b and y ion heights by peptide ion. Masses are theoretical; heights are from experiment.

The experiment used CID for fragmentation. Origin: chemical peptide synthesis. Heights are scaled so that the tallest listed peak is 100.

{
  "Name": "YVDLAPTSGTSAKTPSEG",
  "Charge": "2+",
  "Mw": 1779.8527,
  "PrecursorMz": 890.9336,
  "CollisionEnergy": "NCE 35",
  "ions": [[378.166, 8, "b3+"], [389.167, 14, "y4+"], [490.214, 7, "y5+"], [491.250, 7, "b4+"], [562.287, 24, "b5+"], [610.294, 12, "y13++"], [618.309, 12, "y6+"], [645.812, 3, "y14++"], [646.330, 3, "b13++"], [689.346, 8, "y7+"], [696.854, 1, "b14++"], [702.354, 3, "y15++"], [745.380, 2, "b15++"], [759.868, 5, "y16++"], [760.388, 9, "b7+"], [776.378, 8, "y8+"], [788.896, 3, "b16++"], [809.402, 3, "y17++"], [847.420, 6, "b8+"], [853.418, 17, "b17++"], [877.426, 2, "y9+"], [904.441, 1, "b9+"], [934.448, 7, "y10+"], [1005.489, 4, "b10+"], [1021.480, 4, "y11+"], [1092.521, 2, "b11+"], [1122.527, 2, "y12+"], [1163.558, 6, "b12+"], [1219.580, 100, "y13+"], [1290.617, 16, "y14+"], [1291.653, 19, "b13+"], [1392.701, 27, "b14+"], [1403.701, 1, "y15+"], [1518.728, 2, "y16+"]]
}

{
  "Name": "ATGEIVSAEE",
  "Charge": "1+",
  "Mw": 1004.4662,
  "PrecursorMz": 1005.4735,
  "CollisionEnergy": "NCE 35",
  "ions": [[359.156, 2, "b4+"], [435.172, 2, "y4+"], [472.240, 6, "b5+"], [534.241, 14, "y5+"], [571.309, 32, "b6+"], [647.325, 5, "y6+"], [658.341, 13, "b7+"], [729.378, 51, "b8+"], [833.389, 4, "y8+"], [858.420, 100, "b9+"]]
}

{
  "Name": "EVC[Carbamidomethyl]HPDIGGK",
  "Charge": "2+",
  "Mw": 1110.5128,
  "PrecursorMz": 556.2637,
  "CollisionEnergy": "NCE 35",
  "ions": [[204.134, 4, "y2+"], [229.118, 5, "b2+"], [261.156, 10, "y3+"], [312.134, 1, "b5++"], [362.193, 7, "y7++"], [374.240, 100, "y4+"], [389.149, 12, "b3+"], [442.208, 65, "y8++"], [454.700, 2, "b8++"], [483.211, 5, "b9++"], [489.267, 6, "y5+"], [491.742, 29, "y9++"], [526.208, 24, "b4+"], [586.320, 99, "y6+"], [623.261, 2, "b5+"], [723.378, 38, "y7+"], [738.288, 63, "b6+"], [851.372, 7, "b7+"], [883.409, 24, "y8+"], [908.393, 1, "b8+"], [965.415, 13, "b9+"]]
}

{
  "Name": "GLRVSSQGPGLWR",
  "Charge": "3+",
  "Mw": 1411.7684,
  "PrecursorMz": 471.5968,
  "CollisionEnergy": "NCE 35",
  "ions": [[175.119, 5, "y1+"], [300.677, 4, "b6++"], [314.682, 100, "y5++"], [327.214, 3, "b3+"], [343.193, 67, "y6++"], [361.198, 21, "y2+"], [364.706, 19, "b7++"], [393.217, 29, "b8++"], [407.222, 8, "y7++"], [426.282, 4, "b4+"], [441.743, 7, "b9++"], [450.738, 8, "y8++"], [474.282, 2, "y3+"], [494.254, 1, "y9++"], [513.314, 9, "b5+"], [526.796, 15, "b11++"], [531.304, 20, "y4+"], [543.788, 2, "y10++"], [600.346, 7, "b6+"], [619.836, 6, "b12++"], [621.839, 7, "y11++"], [628.357, 55, "y5+"], [685.378, 43, "y6+"], [728.405, 29, "b7+"], [785.426, 29, "b8+"], [813.437, 1, "y7+"]]
}

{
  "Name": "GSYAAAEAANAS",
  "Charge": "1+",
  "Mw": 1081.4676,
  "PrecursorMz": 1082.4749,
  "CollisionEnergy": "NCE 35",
  "ions": [[521.235, 2, "b6+"], [633.284, 2, "y7+"], [650.278, 5, "b7+"], [704.321, 2, "y8+"], [721.315, 11, "b8+"], [775.358, 2, "y9+"], [792.352, 19, "b9+"], [906.395, 18, "b10+"], [938.421, 1, "y10+"], [977.432, 100, "b11+"]]
}

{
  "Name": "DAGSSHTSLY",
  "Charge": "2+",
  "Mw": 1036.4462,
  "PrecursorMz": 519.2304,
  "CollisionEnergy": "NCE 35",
  "ions": [[182.081, 47, "y1+"], [187.071, 8, "b2+"], [244.093, 5, "b3+"], [295.165, 12, "y2+"], [331.125, 4, "b4+"], [372.151, 2, "b8++"], [418.157, 1, "b5+"], [426.198, 20, "y8++"], [428.693, 22, "b9++"], [461.717, 5, "y9++"], [483.245, 5, "y4+"], [555.216, 5, "b6+"], [620.304, 2, "y5+"], [656.263, 2, "b7+"], [707.336, 9, "y6+"], [743.295, 16, "b8+"], [794.368, 6, "y7+"], [851.389, 28, "y8+"], [856.380, 100, "b9+"]]
}

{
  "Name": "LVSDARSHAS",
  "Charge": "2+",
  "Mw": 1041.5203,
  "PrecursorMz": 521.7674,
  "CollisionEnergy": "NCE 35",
  "ions": [[177.087, 1, "y2+"], [213.160, 12, "b2+"], [300.192, 2, "b3+"], [314.146, 6, "y3+"], [372.175, 2, "y7++"], [401.178, 2, "y4+"], [415.691, 50, "y8++"], [433.728, 37, "b8++"], [465.225, 13, "y9++"], [469.246, 100, "b9++"], [486.256, 3, "b5+"], [557.279, 3, "y5+"], [628.316, 12, "y6+"], [642.357, 3, "b6+"], [729.389, 3, "b7+"], [743.343, 8, "y7+"], [830.375, 65, "y8+"], [866.448, 8, "b8+"], [929.444, 1, "y9+"]]
}

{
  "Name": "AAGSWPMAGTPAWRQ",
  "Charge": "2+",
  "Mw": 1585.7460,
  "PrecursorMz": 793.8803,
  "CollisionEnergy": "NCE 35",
  "ions": [[303.178, 3, "y2+"], [473.214, 11, "b5+"], [489.257, 4, "y3+"], [557.777, 12, "y10++"], [650.816, 14, "y11++"], [657.347, 41, "y5+"], [694.332, 2, "y12++"], [701.308, 4, "b7+"], [720.846, 17, "b14++"], [722.843, 6, "y13++"], [758.394, 9, "y6+"], [772.345, 10, "b8+"], [815.416, 25, "y7+"], [829.366, 4, "b9+"], [886.453, 11, "y8+"], [930.414, 12, "b10+"], [1017.493, 4, "y9+"], [1098.504, 3, "b12+"], [1114.546, 100, "y10+"], [1284.583, 3, "b13+"], [1300.625, 3, "y11+"], [1440.684, 3, "b14+"]]
}

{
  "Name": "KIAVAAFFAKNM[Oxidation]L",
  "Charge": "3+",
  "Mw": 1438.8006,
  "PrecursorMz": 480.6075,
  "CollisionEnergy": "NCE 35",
  "ions": [[279.137, 2, "y2+"], [296.660, 4, "y5++"], [313.223, 1, "b3+"], [351.221, 11, "b7++"], [370.194, 32, "y6++"], [393.180, 3, "y3+"], [412.292, 3, "b4+"], [424.755, 20, "b8++"], [443.728, 12, "y7++"], [460.274, 17, "b9++"], [521.275, 15, "y4+"], [524.321, 3, "b10++"], [554.366, 25, "b6+"], [581.343, 12, "b11++"], [592.312, 41, "y5+"], [654.860, 100, "b12++"], [656.360, 20, "y12++"], [701.434, 29, "b7+"], [739.381, 17, "y6+"], [848.503, 3, "b8+"]]
}

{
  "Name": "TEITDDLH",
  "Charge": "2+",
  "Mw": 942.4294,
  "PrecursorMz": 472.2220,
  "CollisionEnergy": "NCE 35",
  "ions": [[156.077, 2, "y1+"], [231.098, 61, "b2+"], [269.161, 8, "y2+"], [344.182, 16, "b3+"], [357.177, 4, "y6++"], [384.188, 3, "y3+"], [421.698, 39, "y7++"], [445.229, 6, "b4+"], [499.215, 7, "y4+"], [560.256, 2, "b5+"], [600.262, 46, "y5+"], [675.283, 5, "b6+"], [713.346, 100, "y6+"], [788.367, 1, "b7+"], [842.389, 1, "y7+"]]
}

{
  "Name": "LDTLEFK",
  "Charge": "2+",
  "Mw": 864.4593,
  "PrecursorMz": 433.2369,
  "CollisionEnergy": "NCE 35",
  "ions": [[147.113, 2, "y1+"], [229.118, 37, "b2+"], [294.181, 20, "y2+"], [319.181, 2, "y5++"], [330.166, 7, "b3+"], [423.224, 12, "y3+"], [536.308, 14, "y4+"], [572.293, 7, "b5+"], [637.356, 100, "y5+"], [719.361, 2, "b6+"], [752.383, 22, "y6+"]]
}

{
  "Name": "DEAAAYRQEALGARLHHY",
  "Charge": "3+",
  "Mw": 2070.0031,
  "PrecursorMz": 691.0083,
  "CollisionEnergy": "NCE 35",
  "ions": [[245.077, 4, "b2+"], [316.114, 4, "b3+"], [319.140, 16, "y2+"], [519.286, 7, "y9++"], [553.249, 2, "b10++"], [609.791, 26, "b11++"], [621.251, 7, "b6+"], [638.302, 12, "b12++"], [673.820, 4, "b13++"], [725.384, 4, "y5+"], [751.871, 9, "b14++"], [796.421, 2, "y6+"], [807.418, 9, "y13++"], [808.413, 12, "b15++"], [842.937, 14, "y14++"], [853.443, 9, "y7+"], [876.942, 100, "b16++"], [905.411, 5, "b8+"], [913.974, 21, "y16++"], [945.472, 18, "b17++"], [966.527, 4, "y8+"], [1034.454, 5, "b9+"], [1105.491, 4, "b10+"]]
}

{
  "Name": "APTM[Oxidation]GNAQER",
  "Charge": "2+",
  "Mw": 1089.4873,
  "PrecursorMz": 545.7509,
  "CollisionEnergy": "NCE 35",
  "ions": [[169.097, 7, "b2+"], [175.119, 11, "y1+"], [270.145, 7, "b3+"], [304.162, 13, "y2+"], [417.180, 13, "b4+"], [432.220, 20, "y3+"], [461.706, 44, "y8++"], [474.202, 26, "b5+"], [503.257, 31, "y4+"], [510.232, 100, "y9++"], [588.245, 7, "b6+"], [617.300, 17, "y5+"], [659.282, 6, "b7+"], [674.322, 69, "y6+"], [787.340, 4, "b8+"], [821.357, 30, "y7+"], [916.383, 7, "b9+"], [922.405, 41, "y8+"]]
}

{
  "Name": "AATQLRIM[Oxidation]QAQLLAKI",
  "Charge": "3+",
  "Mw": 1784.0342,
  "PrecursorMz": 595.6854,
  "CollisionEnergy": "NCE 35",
  "ions": [[244.129, 4, "b3+"], [260.197, 10, "y2+"], [321.190, 2, "b6++"], [331.234, 10, "y3+"], [343.234, 3, "y6++"], [372.188, 3, "b4+"], [377.732, 1, "b7++"], [378.753, 2, "y7++"], [442.782, 9, "y8++"], [444.318, 11, "y4+"], [451.250, 6, "b8++"], [485.272, 8, "b5+"], [515.279, 12, "b9++"], [516.299, 10, "y9++"], [550.798, 17, "b10++"], [557.402, 21, "y5+"], [572.842, 14, "y10++"], [614.827, 11, "b11++"], [641.373, 8, "b6+"], [650.892, 56, "y11++"], [671.369, 23, "b12++"], [685.461, 17, "y6+"], [707.434, 77, "y12++"], [727.911, 21, "b13++"], [754.457, 35, "b7+"], [756.498, 15, "y7+"], [763.430, 68, "b14++"], [771.463, 46, "y13++"], [821.987, 62, "y14++"], [827.477, 100, "b15++"], [857.506, 4, "y15++"], [884.556, 7, "y8+"], [901.492, 2, "b8+"], [1031.592, 3, "y9+"], [1144.676, 2, "y10+"]]
}